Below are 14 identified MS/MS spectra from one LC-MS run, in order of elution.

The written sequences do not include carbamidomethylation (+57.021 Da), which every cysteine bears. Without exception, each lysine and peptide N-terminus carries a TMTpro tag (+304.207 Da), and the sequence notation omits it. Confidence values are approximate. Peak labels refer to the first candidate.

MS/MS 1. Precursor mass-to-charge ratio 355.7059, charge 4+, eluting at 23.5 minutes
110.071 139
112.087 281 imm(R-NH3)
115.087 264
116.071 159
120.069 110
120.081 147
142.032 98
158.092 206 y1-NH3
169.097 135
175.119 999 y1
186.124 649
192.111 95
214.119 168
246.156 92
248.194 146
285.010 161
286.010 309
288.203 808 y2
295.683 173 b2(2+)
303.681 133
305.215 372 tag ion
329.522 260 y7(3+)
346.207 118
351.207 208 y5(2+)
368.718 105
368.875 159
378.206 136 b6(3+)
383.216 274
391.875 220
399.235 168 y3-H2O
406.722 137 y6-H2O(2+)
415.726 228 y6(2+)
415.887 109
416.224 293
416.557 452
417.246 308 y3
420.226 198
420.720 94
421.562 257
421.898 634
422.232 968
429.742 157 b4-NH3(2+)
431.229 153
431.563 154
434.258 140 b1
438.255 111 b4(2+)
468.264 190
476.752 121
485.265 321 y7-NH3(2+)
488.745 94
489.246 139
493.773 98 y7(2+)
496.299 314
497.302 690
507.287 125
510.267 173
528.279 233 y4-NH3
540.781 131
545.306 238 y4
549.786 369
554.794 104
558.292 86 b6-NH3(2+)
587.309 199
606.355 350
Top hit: ERERQELR (confident, 99%)
Modified residues: only the fixed ones; Formula: C52[13C]7H103N19[15N]2O19; Calculated mass: 1418.7915 Da; Precursor mass error: +2.1 ppm; Cleavages seen: 7 of 7; Residues whose order the peaks leave open: none

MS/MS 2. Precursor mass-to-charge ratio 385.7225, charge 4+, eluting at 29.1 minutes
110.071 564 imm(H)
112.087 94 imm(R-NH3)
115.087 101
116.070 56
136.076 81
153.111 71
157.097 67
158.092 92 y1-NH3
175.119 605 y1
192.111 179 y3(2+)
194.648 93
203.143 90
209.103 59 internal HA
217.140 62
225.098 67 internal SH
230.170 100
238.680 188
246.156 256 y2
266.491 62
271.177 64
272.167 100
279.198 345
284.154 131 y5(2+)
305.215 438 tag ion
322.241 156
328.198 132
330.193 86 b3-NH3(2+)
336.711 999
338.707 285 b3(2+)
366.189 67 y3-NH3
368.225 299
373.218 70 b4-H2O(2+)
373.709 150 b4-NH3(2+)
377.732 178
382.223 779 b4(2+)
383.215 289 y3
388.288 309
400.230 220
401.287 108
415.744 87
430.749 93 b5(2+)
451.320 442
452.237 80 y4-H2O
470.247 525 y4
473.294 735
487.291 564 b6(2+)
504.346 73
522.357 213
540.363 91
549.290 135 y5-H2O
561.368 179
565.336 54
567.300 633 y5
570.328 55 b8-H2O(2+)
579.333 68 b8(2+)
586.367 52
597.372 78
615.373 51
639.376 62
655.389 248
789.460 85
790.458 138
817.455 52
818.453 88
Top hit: QSRSPLPSHAR (confident, 99%)
Modified residues: only the fixed ones; Formula: C59[13C]7H111N21[15N]2O19; Calculated mass: 1538.8602 Da; Precursor mass error: +0.4 ppm; Cleavages seen: 8 of 10; Organism: Mus musculus; Residues whose order the peaks leave open: Q1-R3

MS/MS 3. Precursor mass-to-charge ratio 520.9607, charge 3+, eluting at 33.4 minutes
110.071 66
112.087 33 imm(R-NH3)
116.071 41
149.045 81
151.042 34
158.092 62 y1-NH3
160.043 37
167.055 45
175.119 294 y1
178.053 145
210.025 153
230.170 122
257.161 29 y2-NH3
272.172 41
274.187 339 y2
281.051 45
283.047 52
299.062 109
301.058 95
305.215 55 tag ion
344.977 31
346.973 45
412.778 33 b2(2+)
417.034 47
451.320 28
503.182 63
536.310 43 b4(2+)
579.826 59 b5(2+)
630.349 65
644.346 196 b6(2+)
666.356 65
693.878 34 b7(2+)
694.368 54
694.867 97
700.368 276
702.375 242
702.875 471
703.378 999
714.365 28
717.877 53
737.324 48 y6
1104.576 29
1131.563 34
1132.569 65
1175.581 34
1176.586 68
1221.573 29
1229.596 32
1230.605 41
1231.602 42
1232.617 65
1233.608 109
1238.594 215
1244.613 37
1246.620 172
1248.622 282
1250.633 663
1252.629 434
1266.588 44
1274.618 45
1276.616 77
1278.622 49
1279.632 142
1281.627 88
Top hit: SKSCSEVR (probable, 90%)
Modified residues: only the fixed ones; Formula: C52[13C]14H115N15[15N]4O21S; Calculated mass: 1559.8587 Da; Precursor mass error: +1.0 ppm; Cleavages seen: 5 of 7; Organism: Mus musculus; Residues whose order the peaks leave open: S1-K2, S3-C4

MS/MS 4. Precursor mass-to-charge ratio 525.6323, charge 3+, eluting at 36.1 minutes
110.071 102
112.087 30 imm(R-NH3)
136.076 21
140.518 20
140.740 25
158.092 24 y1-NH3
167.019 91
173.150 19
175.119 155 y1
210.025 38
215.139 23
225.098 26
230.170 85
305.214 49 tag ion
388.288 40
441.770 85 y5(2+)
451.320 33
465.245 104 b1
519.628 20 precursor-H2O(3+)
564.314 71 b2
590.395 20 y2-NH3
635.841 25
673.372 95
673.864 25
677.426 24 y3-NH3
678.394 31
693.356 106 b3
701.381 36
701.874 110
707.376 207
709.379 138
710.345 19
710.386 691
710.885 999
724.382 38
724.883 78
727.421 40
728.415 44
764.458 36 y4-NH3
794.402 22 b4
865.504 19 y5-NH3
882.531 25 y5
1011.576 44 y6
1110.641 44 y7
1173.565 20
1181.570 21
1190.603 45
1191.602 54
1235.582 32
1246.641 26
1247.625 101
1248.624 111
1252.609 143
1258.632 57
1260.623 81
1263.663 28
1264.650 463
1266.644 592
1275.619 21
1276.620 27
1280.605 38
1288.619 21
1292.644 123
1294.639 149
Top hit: CVETSSKR (probable, 90%)
Modified residues: only the fixed ones; Formula: C53[13C]14H117N15[15N]4O21S; Calculated mass: 1573.8743 Da; Precursor mass error: +0.5 ppm; Cleavages seen: 5 of 7; Organism: Mus musculus; Residues whose order the peaks leave open: S5-K7

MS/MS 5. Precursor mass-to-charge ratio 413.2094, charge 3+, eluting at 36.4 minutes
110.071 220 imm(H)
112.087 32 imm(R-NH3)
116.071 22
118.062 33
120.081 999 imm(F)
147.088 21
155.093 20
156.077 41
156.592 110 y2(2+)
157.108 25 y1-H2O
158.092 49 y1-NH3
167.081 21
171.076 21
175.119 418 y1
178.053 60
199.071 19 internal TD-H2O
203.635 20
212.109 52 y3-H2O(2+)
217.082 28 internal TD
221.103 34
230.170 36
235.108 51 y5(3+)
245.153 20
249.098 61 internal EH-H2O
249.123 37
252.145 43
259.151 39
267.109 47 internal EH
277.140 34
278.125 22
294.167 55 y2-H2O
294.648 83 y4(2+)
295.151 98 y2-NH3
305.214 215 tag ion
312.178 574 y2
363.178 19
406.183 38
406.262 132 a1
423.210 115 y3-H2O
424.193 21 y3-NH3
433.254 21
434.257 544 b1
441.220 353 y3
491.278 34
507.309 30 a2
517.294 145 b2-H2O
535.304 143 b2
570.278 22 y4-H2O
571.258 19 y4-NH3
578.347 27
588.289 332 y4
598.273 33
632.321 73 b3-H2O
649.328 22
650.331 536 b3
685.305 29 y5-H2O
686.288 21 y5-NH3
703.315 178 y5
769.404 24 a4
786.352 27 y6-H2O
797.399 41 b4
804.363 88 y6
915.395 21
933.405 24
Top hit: ETDFEHR (confident, 99%)
Modified residues: only the fixed ones; Formula: C47[13C]7H81N13[15N]2O18; Calculated mass: 1236.6060 Da; Precursor mass error: +0.3 ppm; Cleavages seen: 6 of 6; Organism: Mus musculus; Residues whose order the peaks leave open: none

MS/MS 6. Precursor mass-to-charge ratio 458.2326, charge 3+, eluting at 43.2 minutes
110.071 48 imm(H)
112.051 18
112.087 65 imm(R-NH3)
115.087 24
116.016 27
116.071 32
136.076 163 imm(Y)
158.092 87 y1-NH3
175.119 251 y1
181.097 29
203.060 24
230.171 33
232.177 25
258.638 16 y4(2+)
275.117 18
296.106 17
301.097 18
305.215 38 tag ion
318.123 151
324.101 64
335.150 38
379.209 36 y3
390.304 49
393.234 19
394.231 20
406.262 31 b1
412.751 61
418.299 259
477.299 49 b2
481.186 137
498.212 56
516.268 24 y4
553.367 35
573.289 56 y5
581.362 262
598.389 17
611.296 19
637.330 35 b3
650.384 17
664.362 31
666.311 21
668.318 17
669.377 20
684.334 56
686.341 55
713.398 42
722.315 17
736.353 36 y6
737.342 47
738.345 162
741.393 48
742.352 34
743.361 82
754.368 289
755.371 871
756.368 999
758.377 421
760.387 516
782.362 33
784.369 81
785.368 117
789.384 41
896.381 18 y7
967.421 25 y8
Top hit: TACYGHFGR (probable, 90%)
Modified residues: only the fixed ones; Formula: C54[13C]7H90N16[15N]2O16S; Calculated mass: 1371.6678 Da; Precursor mass error: +5.9 ppm; Cleavages seen: 7 of 8; Organism: Mus musculus; Residues whose order the peaks leave open: F7-G8

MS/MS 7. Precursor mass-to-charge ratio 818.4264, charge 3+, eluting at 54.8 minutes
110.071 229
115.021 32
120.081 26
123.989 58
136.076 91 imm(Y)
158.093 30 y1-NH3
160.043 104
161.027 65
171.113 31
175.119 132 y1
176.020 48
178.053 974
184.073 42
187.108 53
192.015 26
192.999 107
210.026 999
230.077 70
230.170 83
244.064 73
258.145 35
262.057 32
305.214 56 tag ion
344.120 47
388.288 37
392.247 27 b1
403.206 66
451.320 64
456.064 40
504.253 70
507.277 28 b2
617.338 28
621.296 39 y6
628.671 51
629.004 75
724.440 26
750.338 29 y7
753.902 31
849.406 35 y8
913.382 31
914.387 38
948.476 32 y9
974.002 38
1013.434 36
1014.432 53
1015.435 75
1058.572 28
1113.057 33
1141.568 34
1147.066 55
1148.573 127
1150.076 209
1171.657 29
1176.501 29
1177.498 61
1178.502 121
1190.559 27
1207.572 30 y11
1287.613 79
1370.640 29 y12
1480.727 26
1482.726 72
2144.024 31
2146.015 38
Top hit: SDSGKYCVVVENSTGSR (probable, 90%)
Modified residues: only the fixed ones; Formula: C90[13C]14H171N25[15N]4O36S; Calculated mass: 2452.2513 Da; Precursor mass error: +2.5 ppm; Cleavages seen: 9 of 16; Organism: Mus musculus; Residues whose order the peaks leave open: S3-K5, C7-V8, N12-S16

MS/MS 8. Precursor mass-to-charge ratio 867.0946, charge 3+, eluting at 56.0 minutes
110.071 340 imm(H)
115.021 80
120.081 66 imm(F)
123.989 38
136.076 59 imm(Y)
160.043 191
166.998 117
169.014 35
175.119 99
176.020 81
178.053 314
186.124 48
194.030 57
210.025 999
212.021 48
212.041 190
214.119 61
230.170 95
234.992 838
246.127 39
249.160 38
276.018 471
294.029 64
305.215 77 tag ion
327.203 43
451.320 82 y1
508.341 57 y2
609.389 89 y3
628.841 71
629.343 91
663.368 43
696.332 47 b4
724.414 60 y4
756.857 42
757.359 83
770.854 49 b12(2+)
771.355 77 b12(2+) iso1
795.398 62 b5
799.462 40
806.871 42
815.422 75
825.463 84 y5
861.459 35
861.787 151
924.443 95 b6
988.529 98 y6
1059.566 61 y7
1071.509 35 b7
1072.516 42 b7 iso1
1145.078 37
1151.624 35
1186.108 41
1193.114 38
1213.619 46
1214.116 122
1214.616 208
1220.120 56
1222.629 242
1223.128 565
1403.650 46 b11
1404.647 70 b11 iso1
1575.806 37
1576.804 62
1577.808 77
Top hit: SCSGVEFSTSGHAYTDTGK (confident, 99%)
Modified residues: only the fixed ones; Formula: C98[13C]14H173N25[15N]4O39S; Calculated mass: 2598.2517 Da; Precursor mass error: +3.9 ppm; Cleavages seen: 12 of 18; Organism: Mus musculus; Residues whose order the peaks leave open: S1-G4, S8-G11

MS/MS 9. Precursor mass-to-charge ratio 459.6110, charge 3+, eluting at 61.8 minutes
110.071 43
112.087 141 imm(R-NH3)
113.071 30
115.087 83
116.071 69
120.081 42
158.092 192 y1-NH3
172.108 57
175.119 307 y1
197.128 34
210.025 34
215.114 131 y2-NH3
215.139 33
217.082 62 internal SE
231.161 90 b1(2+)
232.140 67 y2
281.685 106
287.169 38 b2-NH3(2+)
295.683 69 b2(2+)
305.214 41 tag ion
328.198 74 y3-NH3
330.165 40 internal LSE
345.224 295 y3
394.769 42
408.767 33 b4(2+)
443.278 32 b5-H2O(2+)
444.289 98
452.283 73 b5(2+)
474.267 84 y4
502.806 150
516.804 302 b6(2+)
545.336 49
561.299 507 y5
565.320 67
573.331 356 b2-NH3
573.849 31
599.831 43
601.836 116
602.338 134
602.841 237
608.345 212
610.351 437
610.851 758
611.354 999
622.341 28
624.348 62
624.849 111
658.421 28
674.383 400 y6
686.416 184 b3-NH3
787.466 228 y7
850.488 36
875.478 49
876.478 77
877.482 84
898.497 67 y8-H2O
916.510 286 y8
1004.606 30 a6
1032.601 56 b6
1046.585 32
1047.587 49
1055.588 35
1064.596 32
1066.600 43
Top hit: REILSELGR (confident, 99%)
Modified residues: only the fixed ones; Formula: C53[13C]7H106N16[15N]2O18; Calculated mass: 1375.8108 Da; Precursor mass error: +0.3 ppm; Cleavages seen: 8 of 8; Organism: Mus musculus; Residues whose order the peaks leave open: none

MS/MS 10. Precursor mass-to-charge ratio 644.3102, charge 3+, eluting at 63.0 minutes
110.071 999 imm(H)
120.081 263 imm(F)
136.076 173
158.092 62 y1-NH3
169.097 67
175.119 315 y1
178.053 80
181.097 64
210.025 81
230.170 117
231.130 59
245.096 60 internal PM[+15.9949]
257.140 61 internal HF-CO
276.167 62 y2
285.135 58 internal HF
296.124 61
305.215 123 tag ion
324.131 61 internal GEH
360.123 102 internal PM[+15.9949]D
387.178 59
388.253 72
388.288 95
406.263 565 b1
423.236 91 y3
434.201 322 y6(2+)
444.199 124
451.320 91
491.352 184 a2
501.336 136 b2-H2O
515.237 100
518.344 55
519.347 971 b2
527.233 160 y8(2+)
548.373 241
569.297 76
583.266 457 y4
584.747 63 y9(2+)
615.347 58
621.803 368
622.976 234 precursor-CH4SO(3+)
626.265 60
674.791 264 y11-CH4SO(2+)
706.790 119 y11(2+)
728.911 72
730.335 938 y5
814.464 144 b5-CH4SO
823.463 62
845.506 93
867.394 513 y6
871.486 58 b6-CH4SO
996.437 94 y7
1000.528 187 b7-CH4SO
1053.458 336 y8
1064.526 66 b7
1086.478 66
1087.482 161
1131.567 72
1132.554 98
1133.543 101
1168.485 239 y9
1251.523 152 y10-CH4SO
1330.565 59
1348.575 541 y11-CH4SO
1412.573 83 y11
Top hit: TIPM[+15.9949]DGEHFCFTR (confident, 99%)
Modified residues: oxidation on M4; Formula: C78[13C]7H128N20[15N]2O25S2; Calculated mass: 1929.9038 Da; Precursor mass error: +2.6 ppm; Cleavages seen: 11 of 12; Organism: Mus musculus; Residues whose order the peaks leave open: P3-M4

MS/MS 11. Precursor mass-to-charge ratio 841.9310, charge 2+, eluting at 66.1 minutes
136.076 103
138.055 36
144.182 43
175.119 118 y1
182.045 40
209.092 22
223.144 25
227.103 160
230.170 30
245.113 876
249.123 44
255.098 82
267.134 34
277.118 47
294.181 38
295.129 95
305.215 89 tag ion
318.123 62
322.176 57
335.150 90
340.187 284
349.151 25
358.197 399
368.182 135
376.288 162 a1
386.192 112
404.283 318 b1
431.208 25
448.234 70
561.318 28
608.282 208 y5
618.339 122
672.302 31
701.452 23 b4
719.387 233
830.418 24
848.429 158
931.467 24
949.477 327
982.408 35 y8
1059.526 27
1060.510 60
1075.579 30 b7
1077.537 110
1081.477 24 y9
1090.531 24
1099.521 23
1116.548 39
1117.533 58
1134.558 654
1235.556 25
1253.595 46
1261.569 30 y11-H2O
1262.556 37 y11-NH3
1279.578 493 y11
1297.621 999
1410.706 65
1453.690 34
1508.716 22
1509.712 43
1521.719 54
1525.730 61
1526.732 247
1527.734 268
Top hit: VPTVCVDMSTNR (probable, 90%)
Modified residues: only the fixed ones; Formula: C63[13C]7H120N18[15N]2O23S2; Calculated mass: 1681.8452 Da; Precursor mass error: +1.3 ppm; Cleavages seen: 5 of 11; Organism: Mus musculus; Residues whose order the peaks leave open: P2-T3, C5-D7, M8-N11

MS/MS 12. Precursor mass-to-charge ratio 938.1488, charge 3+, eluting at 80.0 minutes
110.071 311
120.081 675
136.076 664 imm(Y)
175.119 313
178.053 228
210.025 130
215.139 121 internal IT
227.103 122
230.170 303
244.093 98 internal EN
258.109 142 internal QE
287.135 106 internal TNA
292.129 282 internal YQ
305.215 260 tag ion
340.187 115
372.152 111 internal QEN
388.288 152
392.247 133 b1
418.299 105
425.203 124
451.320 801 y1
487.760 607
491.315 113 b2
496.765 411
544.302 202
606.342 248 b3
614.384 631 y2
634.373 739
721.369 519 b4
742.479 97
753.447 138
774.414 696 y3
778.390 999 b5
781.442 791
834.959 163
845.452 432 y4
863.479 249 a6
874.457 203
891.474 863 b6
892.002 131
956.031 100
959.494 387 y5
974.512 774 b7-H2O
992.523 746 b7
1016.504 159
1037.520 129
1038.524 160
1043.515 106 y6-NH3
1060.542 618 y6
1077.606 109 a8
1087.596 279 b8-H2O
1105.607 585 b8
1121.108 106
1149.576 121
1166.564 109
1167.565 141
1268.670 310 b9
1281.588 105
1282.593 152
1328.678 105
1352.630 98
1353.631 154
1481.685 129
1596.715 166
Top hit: SVDDGITLYQENITNACYK (confident, 99%)
Modified residues: only the fixed ones; Formula: C110[13C]14H196N26[15N]4O41S; Calculated mass: 2811.4246 Da; Precursor mass error: -0.0 ppm; Cleavages seen: 15 of 18; Organism: Mus musculus; Residues whose order the peaks leave open: Q10-I13

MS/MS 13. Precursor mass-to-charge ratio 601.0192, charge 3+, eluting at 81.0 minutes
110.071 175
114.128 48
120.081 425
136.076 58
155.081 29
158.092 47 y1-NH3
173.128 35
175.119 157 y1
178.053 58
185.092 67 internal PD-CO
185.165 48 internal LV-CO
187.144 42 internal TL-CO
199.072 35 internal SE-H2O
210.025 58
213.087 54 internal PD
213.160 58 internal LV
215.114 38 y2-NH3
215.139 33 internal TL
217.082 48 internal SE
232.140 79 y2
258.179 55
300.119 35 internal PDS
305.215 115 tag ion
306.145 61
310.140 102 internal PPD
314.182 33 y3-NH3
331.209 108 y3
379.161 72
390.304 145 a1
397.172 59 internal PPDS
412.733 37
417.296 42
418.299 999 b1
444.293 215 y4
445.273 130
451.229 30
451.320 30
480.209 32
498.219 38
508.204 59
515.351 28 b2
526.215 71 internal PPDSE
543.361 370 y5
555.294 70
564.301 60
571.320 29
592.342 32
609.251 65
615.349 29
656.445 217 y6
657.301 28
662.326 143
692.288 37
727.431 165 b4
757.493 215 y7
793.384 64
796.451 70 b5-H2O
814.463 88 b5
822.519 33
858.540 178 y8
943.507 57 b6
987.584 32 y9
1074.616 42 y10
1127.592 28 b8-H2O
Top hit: IPPDSETTLVLVGR (confident, 99%)
Modified residues: only the fixed ones; Formula: C74[13C]7H138N18[15N]2O25; Calculated mass: 1800.0318 Da; Precursor mass error: +2.2 ppm; Cleavages seen: 12 of 13; Organism: Mus musculus; Residues whose order the peaks leave open: P3-D4

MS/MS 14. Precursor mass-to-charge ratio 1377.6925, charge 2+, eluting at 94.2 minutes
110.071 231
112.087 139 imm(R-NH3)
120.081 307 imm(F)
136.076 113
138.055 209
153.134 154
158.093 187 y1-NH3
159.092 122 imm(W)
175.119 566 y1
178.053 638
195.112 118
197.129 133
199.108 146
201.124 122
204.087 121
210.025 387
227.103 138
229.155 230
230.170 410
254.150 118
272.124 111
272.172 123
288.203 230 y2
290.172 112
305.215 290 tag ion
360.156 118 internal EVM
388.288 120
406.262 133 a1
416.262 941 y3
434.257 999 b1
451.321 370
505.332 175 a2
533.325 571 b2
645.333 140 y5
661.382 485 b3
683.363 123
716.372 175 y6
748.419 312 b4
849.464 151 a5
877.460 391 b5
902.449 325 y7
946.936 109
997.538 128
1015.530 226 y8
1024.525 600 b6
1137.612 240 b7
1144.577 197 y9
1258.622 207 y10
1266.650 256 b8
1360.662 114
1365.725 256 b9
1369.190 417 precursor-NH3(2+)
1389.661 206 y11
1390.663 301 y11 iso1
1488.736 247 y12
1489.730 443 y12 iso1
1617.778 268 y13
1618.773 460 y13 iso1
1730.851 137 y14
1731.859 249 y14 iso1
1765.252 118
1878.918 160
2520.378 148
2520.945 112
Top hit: EVQSEFIEVMNEIWANDQIR (confident, 99%)
Modified residues: only the fixed ones; Formula: C115[13C]7H189N29[15N]2O39S; Calculated mass: 2753.3655 Da; Precursor mass error: +1.8 ppm; Cleavages seen: 18 of 19; Organism: Mus musculus; Residues whose order the peaks leave open: N16-D17

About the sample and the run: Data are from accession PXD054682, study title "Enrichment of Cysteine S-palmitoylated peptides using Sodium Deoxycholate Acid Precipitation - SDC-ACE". The study covers Acyrthosiphon pisum and Mus musculus. Experimental condition: material: tissue membrane protein fraction (pooled TMT mix of six tissues); tmt channels: kidney, heart, brain, liver, brown adipose tissue, white adipose tissue (2 replicates each), tissue mixture; extract: SDC-ACE enriched de-palmitoylated peptides; method: TMTpro labelling, high pH RP fractionation, Orbitrap Exploris 480, HCD; fraction: high pH fraction 04. Cleaved with trypsin. Acquired with HCD fragmentation.